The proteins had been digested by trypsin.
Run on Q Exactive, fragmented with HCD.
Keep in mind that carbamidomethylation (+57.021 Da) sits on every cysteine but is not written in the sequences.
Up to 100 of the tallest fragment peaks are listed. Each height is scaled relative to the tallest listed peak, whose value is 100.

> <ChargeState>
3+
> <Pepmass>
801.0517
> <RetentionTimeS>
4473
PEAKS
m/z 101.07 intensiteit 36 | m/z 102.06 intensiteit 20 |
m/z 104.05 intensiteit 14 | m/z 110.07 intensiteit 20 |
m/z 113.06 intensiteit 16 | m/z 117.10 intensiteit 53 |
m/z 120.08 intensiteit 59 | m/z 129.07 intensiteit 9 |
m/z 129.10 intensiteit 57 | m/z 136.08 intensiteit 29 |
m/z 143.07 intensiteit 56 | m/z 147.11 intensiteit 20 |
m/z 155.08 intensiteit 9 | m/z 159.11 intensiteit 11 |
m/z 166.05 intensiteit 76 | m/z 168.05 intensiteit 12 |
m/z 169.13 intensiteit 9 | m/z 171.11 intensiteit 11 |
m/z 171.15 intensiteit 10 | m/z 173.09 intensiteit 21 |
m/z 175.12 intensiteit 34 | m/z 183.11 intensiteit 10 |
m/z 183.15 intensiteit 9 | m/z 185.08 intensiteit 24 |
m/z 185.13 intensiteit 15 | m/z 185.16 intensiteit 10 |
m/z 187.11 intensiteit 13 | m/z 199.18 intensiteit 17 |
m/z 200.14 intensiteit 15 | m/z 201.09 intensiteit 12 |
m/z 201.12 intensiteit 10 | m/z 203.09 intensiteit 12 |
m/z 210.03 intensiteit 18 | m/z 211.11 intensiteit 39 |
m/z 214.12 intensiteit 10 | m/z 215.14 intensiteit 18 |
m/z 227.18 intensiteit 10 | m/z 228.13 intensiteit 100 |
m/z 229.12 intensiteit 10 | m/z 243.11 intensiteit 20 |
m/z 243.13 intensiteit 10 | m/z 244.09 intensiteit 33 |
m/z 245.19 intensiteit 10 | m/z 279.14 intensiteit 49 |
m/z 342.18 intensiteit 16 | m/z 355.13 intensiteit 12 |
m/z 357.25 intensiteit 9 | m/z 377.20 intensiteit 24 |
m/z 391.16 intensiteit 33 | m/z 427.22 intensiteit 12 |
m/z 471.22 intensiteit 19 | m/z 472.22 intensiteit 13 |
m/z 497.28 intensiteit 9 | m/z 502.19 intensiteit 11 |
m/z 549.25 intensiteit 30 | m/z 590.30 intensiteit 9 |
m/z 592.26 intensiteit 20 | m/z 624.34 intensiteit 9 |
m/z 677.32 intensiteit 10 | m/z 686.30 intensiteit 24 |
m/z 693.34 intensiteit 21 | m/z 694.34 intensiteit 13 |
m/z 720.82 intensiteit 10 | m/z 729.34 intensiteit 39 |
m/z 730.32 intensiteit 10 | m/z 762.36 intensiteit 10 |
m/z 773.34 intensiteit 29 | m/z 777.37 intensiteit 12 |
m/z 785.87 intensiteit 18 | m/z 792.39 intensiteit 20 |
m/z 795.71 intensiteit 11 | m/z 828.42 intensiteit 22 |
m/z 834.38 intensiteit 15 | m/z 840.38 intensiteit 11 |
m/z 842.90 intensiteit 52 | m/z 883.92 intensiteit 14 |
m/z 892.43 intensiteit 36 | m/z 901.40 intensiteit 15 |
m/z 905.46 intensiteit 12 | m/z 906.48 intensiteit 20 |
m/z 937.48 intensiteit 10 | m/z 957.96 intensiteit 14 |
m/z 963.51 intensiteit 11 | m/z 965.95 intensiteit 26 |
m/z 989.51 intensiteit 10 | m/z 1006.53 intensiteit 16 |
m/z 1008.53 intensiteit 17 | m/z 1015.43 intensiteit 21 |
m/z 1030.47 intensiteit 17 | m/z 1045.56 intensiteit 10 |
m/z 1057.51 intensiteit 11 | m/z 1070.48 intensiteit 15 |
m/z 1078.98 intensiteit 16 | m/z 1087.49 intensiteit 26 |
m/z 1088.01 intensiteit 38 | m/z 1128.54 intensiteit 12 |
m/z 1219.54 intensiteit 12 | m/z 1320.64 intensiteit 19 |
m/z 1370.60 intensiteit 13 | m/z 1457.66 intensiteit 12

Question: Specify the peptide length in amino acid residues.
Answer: The peptide is 21 residues long.

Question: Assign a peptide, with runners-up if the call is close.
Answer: VQNEFVNLSNQLNQSHGDMAR (firm, 99%)

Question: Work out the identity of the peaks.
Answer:
imm Q: 101.07
imm E: 102.06
imm M: 104.05
imm H: 110.07
imm F: 120.08
y1: 175.12
a2: 200.14
b2-NH3: 211.11
b2: 228.13
b3: 342.18
y3: 377.20
int. NEF: 391.16
b4: 471.22
y5: 549.25
y6: 686.30
y13-NH3++: 720.82
y13++: 729.34
y7: 773.34
y14-NH3++: 777.37
y14++: 785.87
y15-NH3++: 834.38
y15++: 842.90
y16-NH3++: 883.92
y16++: 892.43
y8: 901.40
y17++: 965.95
y9: 1015.43
y18++: 1030.47
y19-NH3++: 1078.98
y19++: 1087.49
y10: 1128.54
y12: 1370.60
y13: 1457.66

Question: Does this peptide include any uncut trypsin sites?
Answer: None were missed.

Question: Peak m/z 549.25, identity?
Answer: mz=549.25; ion=y5; description=the last 5 residues (GDMAR), charge 1+

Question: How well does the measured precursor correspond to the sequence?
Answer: The theoretical m/z is 801.0486, which gives an error of +3.8 ppm.